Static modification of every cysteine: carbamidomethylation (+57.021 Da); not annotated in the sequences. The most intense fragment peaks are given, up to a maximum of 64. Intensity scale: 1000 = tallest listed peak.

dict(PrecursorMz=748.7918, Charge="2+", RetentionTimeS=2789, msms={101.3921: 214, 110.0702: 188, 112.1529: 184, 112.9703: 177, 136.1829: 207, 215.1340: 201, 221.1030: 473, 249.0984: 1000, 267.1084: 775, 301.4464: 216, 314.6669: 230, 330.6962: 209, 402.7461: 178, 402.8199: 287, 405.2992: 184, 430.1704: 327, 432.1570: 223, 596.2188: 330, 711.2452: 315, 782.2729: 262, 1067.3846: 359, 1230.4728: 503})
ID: EHYGDLADCCEK (prob. 90%)
Mods: only the fixed ones
Chemical formula: C60H89N17O24S2
Precursor error: -1.2 ppm
Intensity explained: 53%
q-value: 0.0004
Neutral mass: 1495.569 Da
Fragment matches:
m/z 110.0702: immonium H
m/z 249.0984: b2-H2O
m/z 267.1084: b2
m/z 430.1704: b3
m/z 596.2188: y4
m/z 711.2452: y5
m/z 782.2729: y6
m/z 1230.4728: y10

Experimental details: Taxonomy: Sus scrofa domesticus. enzyme=trypsin. Tandem mass spectra were obtained on Q Exactive HF by means of HCD fragmentation.